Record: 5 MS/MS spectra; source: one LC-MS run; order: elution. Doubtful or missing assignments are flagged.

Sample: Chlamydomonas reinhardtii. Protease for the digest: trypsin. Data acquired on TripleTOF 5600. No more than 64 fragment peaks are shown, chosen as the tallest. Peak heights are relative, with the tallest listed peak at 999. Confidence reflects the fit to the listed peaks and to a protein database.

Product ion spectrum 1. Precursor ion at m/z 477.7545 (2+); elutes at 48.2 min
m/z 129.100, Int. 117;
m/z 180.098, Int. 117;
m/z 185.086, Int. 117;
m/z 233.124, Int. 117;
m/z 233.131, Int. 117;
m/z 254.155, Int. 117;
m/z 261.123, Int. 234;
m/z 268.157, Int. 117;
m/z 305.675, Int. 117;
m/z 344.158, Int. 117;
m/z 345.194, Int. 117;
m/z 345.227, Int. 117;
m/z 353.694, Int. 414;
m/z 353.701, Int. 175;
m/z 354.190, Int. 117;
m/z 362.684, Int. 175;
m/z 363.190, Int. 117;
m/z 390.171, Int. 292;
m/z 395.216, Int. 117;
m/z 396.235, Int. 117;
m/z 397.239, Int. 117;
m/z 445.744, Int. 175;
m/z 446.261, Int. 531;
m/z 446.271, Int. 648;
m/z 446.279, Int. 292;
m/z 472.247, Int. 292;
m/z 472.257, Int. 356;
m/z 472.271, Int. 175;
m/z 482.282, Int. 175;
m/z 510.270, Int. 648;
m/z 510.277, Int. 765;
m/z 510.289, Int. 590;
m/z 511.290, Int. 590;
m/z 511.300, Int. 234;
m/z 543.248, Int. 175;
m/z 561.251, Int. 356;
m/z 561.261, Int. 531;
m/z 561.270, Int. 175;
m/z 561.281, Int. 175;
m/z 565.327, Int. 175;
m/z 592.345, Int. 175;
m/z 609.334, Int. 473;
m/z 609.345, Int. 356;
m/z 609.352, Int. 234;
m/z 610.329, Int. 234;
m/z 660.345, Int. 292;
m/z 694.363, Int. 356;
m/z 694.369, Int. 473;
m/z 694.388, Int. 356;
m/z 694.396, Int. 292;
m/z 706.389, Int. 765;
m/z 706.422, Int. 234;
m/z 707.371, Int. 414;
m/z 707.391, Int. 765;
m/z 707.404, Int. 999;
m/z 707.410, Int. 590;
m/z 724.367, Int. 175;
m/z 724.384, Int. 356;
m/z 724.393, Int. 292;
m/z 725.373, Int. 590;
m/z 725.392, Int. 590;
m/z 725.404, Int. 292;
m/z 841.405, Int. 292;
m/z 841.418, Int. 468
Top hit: IM[Oxidation]ELYAAK
Match probability: 90%
Mods: oxidation on M2
Molecular formula: C43H71N9O13S
Cleavages seen: 3 of 7
Assignments:
m/z 129.100, Int. 117 <y1-18>;
m/z 180.098, Int. 117 <?>;
m/z 185.086, Int. 117 <?>;
m/z 233.124, Int. 117 <?>;
m/z 233.131, Int. 117 <a2>;
m/z 254.155, Int. 117 <?>;
m/z 261.123, Int. 234 <b2>;
m/z 268.157, Int. 117 <?>;
m/z 305.675, Int. 117 <?>;
m/z 344.158, Int. 117 <?>;
m/z 345.194, Int. 117 <?>;
m/z 345.227, Int. 117 <?>;
m/z 353.694, Int. 414 <?>;
m/z 353.701, Int. 175 <?>;
m/z 354.190, Int. 117 <?>;
m/z 362.684, Int. 175 <?>;
m/z 363.190, Int. 117 <?>;
m/z 390.171, Int. 292 <b3>;
m/z 395.216, Int. 117 <?>;
m/z 396.235, Int. 117 <?>;
m/z 397.239, Int. 117 <?>;
m/z 445.744, Int. 175 <?>;
m/z 446.261, Int. 531 <?>;
m/z 446.271, Int. 648 <?>;
m/z 446.279, Int. 292 <?>;
m/z 472.247, Int. 292 <?>;
m/z 472.257, Int. 356 <?>;
m/z 472.271, Int. 175 <?>;
m/z 482.282, Int. 175 <?>;
m/z 510.270, Int. 648 <?>;
m/z 510.277, Int. 765 <?>;
m/z 510.289, Int. 590 <?>;
m/z 511.290, Int. 590 <?>;
m/z 511.300, Int. 234 <?>;
m/z 543.248, Int. 175 <?>;
m/z 561.251, Int. 356 <?>;
m/z 561.261, Int. 531 <?>;
m/z 561.270, Int. 175 <?>;
m/z 561.281, Int. 175 <?>;
m/z 565.327, Int. 175 <y5>;
m/z 592.345, Int. 175 <?>;
m/z 609.334, Int. 473 <?>;
m/z 609.345, Int. 356 <?>;
m/z 609.352, Int. 234 <?>;
m/z 610.329, Int. 234 <?>;
m/z 660.345, Int. 292 <?>;
m/z 694.363, Int. 356 <?>;
m/z 694.369, Int. 473 <y6>;
m/z 694.388, Int. 356 <?>;
m/z 694.396, Int. 292 <?>;
m/z 706.389, Int. 765 <?>;
m/z 706.422, Int. 234 <?>;
m/z 707.371, Int. 414 <?>;
m/z 707.391, Int. 765 <?>;
m/z 707.404, Int. 999 <?>;
m/z 707.410, Int. 590 <?>;
m/z 724.367, Int. 175 <?>;
m/z 724.384, Int. 356 <?>;
m/z 724.393, Int. 292 <?>;
m/z 725.373, Int. 590 <?>;
m/z 725.392, Int. 590 <?>;
m/z 725.404, Int. 292 <?>;
m/z 841.405, Int. 292 <?>;
m/z 841.418, Int. 468 <y7>

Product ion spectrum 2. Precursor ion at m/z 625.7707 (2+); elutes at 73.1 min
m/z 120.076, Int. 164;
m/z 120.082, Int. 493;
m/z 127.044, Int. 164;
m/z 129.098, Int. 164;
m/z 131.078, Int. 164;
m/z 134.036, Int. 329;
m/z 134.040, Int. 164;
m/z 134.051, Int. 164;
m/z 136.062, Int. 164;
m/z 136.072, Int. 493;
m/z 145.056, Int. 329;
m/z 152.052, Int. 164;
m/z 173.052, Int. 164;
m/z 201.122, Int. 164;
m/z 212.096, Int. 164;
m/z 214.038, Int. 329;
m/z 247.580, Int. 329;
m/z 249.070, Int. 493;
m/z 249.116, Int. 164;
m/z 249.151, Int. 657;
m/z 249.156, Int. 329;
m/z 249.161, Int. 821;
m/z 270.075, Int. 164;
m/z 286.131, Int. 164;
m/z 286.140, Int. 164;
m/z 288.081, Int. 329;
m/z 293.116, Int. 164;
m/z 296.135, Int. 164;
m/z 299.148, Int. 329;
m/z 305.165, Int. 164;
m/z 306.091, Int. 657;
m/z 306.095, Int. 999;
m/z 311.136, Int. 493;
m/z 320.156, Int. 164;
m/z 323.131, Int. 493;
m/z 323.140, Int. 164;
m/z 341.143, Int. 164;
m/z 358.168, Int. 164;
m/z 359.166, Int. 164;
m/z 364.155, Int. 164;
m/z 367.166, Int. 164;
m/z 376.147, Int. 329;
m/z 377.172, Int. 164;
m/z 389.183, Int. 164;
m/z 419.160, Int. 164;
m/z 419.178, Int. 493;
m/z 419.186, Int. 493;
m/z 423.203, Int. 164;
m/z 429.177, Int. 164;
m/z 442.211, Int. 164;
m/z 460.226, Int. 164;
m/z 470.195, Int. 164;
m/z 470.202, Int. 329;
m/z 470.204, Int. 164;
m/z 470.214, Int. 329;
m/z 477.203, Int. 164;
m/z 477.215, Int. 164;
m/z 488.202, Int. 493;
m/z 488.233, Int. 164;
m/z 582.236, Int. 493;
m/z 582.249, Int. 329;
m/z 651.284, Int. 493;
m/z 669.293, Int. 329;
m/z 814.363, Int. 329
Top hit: EAGTFYYIGDD
Match probability: 90%
Mods: none
Molecular formula: C57H75N11O21
Cleavages seen: 4 of 10
Assignments:
m/z 120.076, Int. 164 <?>;
m/z 120.082, Int. 493 <immonium F>;
m/z 127.044, Int. 164 <?>;
m/z 129.098, Int. 164 <?>;
m/z 131.078, Int. 164 <?>;
m/z 134.036, Int. 329 <?>;
m/z 134.040, Int. 164 <?>;
m/z 134.051, Int. 164 <?>;
m/z 136.062, Int. 164 <?>;
m/z 136.072, Int. 493 <?>;
m/z 145.056, Int. 329 <?>;
m/z 152.052, Int. 164 <?>;
m/z 173.052, Int. 164 <?>;
m/z 201.122, Int. 164 <?>;
m/z 212.096, Int. 164 <?>;
m/z 214.038, Int. 329 <?>;
m/z 247.580, Int. 329 <?>;
m/z 249.070, Int. 493 <y2>;
m/z 249.116, Int. 164 <?>;
m/z 249.151, Int. 657 <?>;
m/z 249.156, Int. 329 <?>;
m/z 249.161, Int. 821 <?>;
m/z 270.075, Int. 164 <?>;
m/z 286.131, Int. 164 <?>;
m/z 286.140, Int. 164 <internal IGD>;
m/z 288.081, Int. 329 <y3-18>;
m/z 293.116, Int. 164 <?>;
m/z 296.135, Int. 164 <?>;
m/z 299.148, Int. 329 <?>;
m/z 305.165, Int. 164 <?>;
m/z 306.091, Int. 657 <?>;
m/z 306.095, Int. 999 <y3>;
m/z 311.136, Int. 493 <?>;
m/z 320.156, Int. 164 <?>;
m/z 323.131, Int. 493 <?>;
m/z 323.140, Int. 164 <?>;
m/z 341.143, Int. 164 <b4-18>;
m/z 358.168, Int. 164 <?>;
m/z 359.166, Int. 164 <?>;
m/z 364.155, Int. 164 <?>;
m/z 367.166, Int. 164 <?>;
m/z 376.147, Int. 329 <?>;
m/z 377.172, Int. 164 <?>;
m/z 389.183, Int. 164 <?>;
m/z 419.160, Int. 164 <?>;
m/z 419.178, Int. 493 <y4>;
m/z 419.186, Int. 493 <?>;
m/z 423.203, Int. 164 <?>;
m/z 429.177, Int. 164 <?>;
m/z 442.211, Int. 164 <?>;
m/z 460.226, Int. 164 <?>;
m/z 470.195, Int. 164 <?>;
m/z 470.202, Int. 329 <?>;
m/z 470.204, Int. 164 <?>;
m/z 470.214, Int. 329 <?>;
m/z 477.203, Int. 164 <?>;
m/z 477.215, Int. 164 <?>;
m/z 488.202, Int. 493 <?>;
m/z 488.233, Int. 164 <?>;
m/z 582.236, Int. 493 <y5>;
m/z 582.249, Int. 329 <?>;
m/z 651.284, Int. 493 <b6-18>;
m/z 669.293, Int. 329 <b6>;
m/z 814.363, Int. 329 <?>

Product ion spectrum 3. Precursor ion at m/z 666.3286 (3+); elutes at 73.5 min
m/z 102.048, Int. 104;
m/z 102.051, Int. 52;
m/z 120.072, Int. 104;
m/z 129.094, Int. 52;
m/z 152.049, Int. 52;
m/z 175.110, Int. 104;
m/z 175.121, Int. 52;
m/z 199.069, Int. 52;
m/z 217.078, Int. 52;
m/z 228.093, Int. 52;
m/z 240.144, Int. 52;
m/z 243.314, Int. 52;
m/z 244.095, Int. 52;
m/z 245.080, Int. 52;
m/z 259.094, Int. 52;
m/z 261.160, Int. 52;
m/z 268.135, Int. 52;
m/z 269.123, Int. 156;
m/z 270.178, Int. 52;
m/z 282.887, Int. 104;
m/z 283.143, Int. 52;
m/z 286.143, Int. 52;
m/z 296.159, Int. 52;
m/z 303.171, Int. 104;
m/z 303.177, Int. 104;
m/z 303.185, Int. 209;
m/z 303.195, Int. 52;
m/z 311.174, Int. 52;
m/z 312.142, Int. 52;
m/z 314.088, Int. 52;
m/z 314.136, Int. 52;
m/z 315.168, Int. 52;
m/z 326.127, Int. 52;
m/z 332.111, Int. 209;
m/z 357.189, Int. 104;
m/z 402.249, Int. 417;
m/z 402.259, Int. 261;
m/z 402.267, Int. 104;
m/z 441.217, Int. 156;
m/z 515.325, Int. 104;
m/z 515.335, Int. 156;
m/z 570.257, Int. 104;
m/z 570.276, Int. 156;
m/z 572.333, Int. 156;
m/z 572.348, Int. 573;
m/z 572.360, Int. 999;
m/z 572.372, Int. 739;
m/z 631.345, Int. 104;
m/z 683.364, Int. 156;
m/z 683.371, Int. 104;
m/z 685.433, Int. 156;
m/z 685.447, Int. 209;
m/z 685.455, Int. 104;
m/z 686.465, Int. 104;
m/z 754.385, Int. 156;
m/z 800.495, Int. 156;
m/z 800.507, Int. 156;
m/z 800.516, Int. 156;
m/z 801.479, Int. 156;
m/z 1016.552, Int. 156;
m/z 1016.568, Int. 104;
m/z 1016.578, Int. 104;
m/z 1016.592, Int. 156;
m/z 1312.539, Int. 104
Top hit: T[Phospho]GSVNELAESEDLGLVQR
Match probability: 45%
Runners-up: TGS[Phospho]VNELAESEDLGLVQR (45%)
The site of the modification is ambiguous.
Assignments, taking the likeliest candidate:
m/z 102.048, Int. 104 <?>;
m/z 102.051, Int. 52 <?>;
m/z 120.072, Int. 104 <?>;
m/z 129.094, Int. 52 <?>;
m/z 152.049, Int. 52 <?>;
m/z 175.110, Int. 104 <?>;
m/z 175.121, Int. 52 <y1>;
m/z 199.069, Int. 52 <?>;
m/z 217.078, Int. 52 <?>;
m/z 228.093, Int. 52 <?>;
m/z 240.144, Int. 52 <?>;
m/z 243.314, Int. 52 <?>;
m/z 244.095, Int. 52 <?>;
m/z 245.080, Int. 52 <?>;
m/z 259.094, Int. 52 <?>;
m/z 261.160, Int. 52 <?>;
m/z 268.135, Int. 52 <?>;
m/z 269.123, Int. 156 <?>;
m/z 270.178, Int. 52 <?>;
m/z 282.887, Int. 104 <?>;
m/z 283.143, Int. 52 <?>;
m/z 286.143, Int. 52 <?>;
m/z 296.159, Int. 52 <?>;
m/z 303.171, Int. 104 <?>;
m/z 303.177, Int. 104 <y2>;
m/z 303.185, Int. 209 <?>;
m/z 303.195, Int. 52 <?>;
m/z 311.174, Int. 52 <?>;
m/z 312.142, Int. 52 <?>;
m/z 314.088, Int. 52 <?>;
m/z 314.136, Int. 52 <?>;
m/z 315.168, Int. 52 <?>;
m/z 326.127, Int. 52 <?>;
m/z 332.111, Int. 209 <internal SED>;
m/z 357.189, Int. 104 <?>;
m/z 402.249, Int. 417 <y3>;
m/z 402.259, Int. 261 <?>;
m/z 402.267, Int. 104 <?>;
m/z 441.217, Int. 156 <b5-98>;
m/z 515.325, Int. 104 <y4>;
m/z 515.335, Int. 156 <?>;
m/z 570.257, Int. 104 <b6-98>;
m/z 570.276, Int. 156 <?>;
m/z 572.333, Int. 156 <?>;
m/z 572.348, Int. 573 <y5>;
m/z 572.360, Int. 999 <?>;
m/z 572.372, Int. 739 <?>;
m/z 631.345, Int. 104 <?>;
m/z 683.364, Int. 156 <?>;
m/z 683.371, Int. 104 <?>;
m/z 685.433, Int. 156 <y6>;
m/z 685.447, Int. 209 <?>;
m/z 685.455, Int. 104 <?>;
m/z 686.465, Int. 104 <?>;
m/z 754.385, Int. 156 <b8-98>;
m/z 800.495, Int. 156 <?>;
m/z 800.507, Int. 156 <?>;
m/z 800.516, Int. 156 <?>;
m/z 801.479, Int. 156 <?>;
m/z 1016.552, Int. 156 <y9>;
m/z 1016.568, Int. 104 <?>;
m/z 1016.578, Int. 104 <?>;
m/z 1016.592, Int. 156 <?>;
m/z 1312.539, Int. 104 <?>

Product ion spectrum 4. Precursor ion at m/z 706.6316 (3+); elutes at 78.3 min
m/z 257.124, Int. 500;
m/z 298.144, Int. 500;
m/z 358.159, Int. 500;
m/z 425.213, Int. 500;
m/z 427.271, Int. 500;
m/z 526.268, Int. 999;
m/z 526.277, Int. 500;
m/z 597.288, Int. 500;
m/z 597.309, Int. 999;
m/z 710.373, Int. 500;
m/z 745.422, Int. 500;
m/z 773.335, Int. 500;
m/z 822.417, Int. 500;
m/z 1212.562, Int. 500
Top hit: GGVAGLS[Phospho]LDS[Phospho]M[Oxidation]DELATYSR
Match probability: 60%
Assignments:
m/z 257.124, Int. 500 <?>;
m/z 298.144, Int. 500 <?>;
m/z 358.159, Int. 500 <internal DEL>;
m/z 425.213, Int. 500 <y3>;
m/z 427.271, Int. 500 <?>;
m/z 526.268, Int. 999 <y4>;
m/z 526.277, Int. 500 <?>;
m/z 597.288, Int. 500 <?>;
m/z 597.309, Int. 999 <y5>;
m/z 710.373, Int. 500 <y6>;
m/z 745.422, Int. 500 <?>;
m/z 773.335, Int. 500 <?>;
m/z 822.417, Int. 500 <?>;
m/z 1212.562, Int. 500 <?>

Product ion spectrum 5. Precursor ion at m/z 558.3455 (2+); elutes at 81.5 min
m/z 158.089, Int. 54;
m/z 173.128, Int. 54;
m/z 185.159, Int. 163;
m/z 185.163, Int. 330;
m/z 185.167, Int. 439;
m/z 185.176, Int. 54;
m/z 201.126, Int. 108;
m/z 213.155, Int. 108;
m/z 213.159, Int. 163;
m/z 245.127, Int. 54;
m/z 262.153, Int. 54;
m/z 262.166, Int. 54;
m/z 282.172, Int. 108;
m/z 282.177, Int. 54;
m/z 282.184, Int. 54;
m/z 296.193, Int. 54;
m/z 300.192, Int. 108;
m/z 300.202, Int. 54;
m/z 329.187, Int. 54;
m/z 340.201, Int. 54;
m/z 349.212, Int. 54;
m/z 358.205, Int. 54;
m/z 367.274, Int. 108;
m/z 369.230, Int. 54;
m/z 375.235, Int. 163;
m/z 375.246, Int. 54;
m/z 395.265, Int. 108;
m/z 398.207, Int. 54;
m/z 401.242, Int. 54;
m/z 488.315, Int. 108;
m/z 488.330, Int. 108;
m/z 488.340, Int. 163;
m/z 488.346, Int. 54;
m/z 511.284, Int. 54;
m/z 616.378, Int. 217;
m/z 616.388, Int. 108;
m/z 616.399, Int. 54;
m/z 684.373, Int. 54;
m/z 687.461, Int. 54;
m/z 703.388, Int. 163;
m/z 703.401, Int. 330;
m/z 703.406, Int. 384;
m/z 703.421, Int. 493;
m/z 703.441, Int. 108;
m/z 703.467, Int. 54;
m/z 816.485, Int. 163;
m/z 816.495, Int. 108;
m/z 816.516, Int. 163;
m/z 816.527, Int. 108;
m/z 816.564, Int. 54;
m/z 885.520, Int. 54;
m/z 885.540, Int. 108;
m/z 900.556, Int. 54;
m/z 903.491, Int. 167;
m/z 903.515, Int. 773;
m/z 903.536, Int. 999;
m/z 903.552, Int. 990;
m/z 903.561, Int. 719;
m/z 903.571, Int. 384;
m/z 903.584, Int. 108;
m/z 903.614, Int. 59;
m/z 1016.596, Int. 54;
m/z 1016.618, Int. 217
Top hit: VLSLSQILSR
Match probability: 99%
Mods: none
Molecular formula: C49H90N14O15
Cleavages seen: 8 of 9
Assignments:
m/z 158.089, Int. 54 <?>;
m/z 173.128, Int. 54 <?>;
m/z 185.159, Int. 163 <?>;
m/z 185.163, Int. 330 <?>;
m/z 185.167, Int. 439 <a2>;
m/z 185.176, Int. 54 <?>;
m/z 201.126, Int. 108 <?>;
m/z 213.155, Int. 108 <?>;
m/z 213.159, Int. 163 <b2>;
m/z 245.127, Int. 54 <y2-17>;
m/z 262.153, Int. 54 <y2>;
m/z 262.166, Int. 54 <?>;
m/z 282.172, Int. 108 <?>;
m/z 282.177, Int. 54 <?>;
m/z 282.184, Int. 54 <b3-18>;
m/z 296.193, Int. 54 <?>;
m/z 300.192, Int. 108 <b3>;
m/z 300.202, Int. 54 <?>;
m/z 329.187, Int. 54 <?>;
m/z 340.201, Int. 54 <?>;
m/z 349.212, Int. 54 <?>;
m/z 358.205, Int. 54 <y3-17>;
m/z 367.274, Int. 108 <?>;
m/z 369.230, Int. 54 <?>;
m/z 375.235, Int. 163 <y3>;
m/z 375.246, Int. 54 <?>;
m/z 395.265, Int. 108 <b4-18>;
m/z 398.207, Int. 54 <?>;
m/z 401.242, Int. 54 <internal LSLS>;
m/z 488.315, Int. 108 <y4>;
m/z 488.330, Int. 108 <?>;
m/z 488.340, Int. 163 <?>;
m/z 488.346, Int. 54 <?>;
m/z 511.284, Int. 54 <?>;
m/z 616.378, Int. 217 <y5>;
m/z 616.388, Int. 108 <?>;
m/z 616.399, Int. 54 <?>;
m/z 684.373, Int. 54 <?>;
m/z 687.461, Int. 54 <?>;
m/z 703.388, Int. 163 <?>;
m/z 703.401, Int. 330 <?>;
m/z 703.406, Int. 384 <y6>;
m/z 703.421, Int. 493 <?>;
m/z 703.441, Int. 108 <?>;
m/z 703.467, Int. 54 <?>;
m/z 816.485, Int. 163 <?>;
m/z 816.495, Int. 108 <y7>;
m/z 816.516, Int. 163 <?>;
m/z 816.527, Int. 108 <?>;
m/z 816.564, Int. 54 <?>;
m/z 885.520, Int. 54 <y8-18>;
m/z 885.540, Int. 108 <?>;
m/z 900.556, Int. 54 <?>;
m/z 903.491, Int. 167 <?>;
m/z 903.515, Int. 773 <?>;
m/z 903.536, Int. 999 <y8>;
m/z 903.552, Int. 990 <?>;
m/z 903.561, Int. 719 <?>;
m/z 903.571, Int. 384 <?>;
m/z 903.584, Int. 108 <?>;
m/z 903.614, Int. 59 <?>;
m/z 1016.596, Int. 54 <?>;
m/z 1016.618, Int. 217 <y9>